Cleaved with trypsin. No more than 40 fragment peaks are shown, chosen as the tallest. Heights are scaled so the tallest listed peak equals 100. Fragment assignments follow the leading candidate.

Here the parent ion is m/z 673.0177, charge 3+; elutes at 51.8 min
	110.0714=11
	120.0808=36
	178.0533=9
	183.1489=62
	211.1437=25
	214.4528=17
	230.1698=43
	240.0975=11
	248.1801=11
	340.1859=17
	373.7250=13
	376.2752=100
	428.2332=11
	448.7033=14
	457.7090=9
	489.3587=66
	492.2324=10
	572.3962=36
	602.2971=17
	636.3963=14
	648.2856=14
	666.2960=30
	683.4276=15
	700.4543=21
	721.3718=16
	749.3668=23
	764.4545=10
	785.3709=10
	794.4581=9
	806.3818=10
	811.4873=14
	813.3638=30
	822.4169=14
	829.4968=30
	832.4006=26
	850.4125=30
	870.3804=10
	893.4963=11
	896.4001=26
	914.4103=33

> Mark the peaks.
y1 (376.2752); y2 (489.3587); internal PI-CO (183.1489); intact tag (230.1698); y3-CH4SO (572.3962); Imm-F (120.0808); b6 (914.4103); b5 (813.3638); y5-CH4SO (829.4968); b4 (666.2960); b6-CH4SO (850.4125); b6-H2O (896.4001); internal PI (211.1437); b5-CH4SO (749.3668); y4-CH4SO (700.4543); b4-CH4SO (602.2971); internal PIE (340.1859); y3 (636.3963); b4-H2O (648.2856); y5 (893.4963); b2-CH4SO (428.2332); b2 (492.2324); y4 (764.4545); a5 (785.3709)

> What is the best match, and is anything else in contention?
[TMT6plex]-M[Oxidation]DSSFTPIEQM[Oxidation]LK[TMT6plex]
Match probability: 0.99

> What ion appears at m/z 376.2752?
You are looking at y1 at m/z 376.2752, which corresponds to the last residue (K), charge 1+.

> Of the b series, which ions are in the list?
b2, b4, b5 and b6.

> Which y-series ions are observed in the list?
y1, y2, y3, y4 and y5.

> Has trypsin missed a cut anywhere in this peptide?
No missed sites.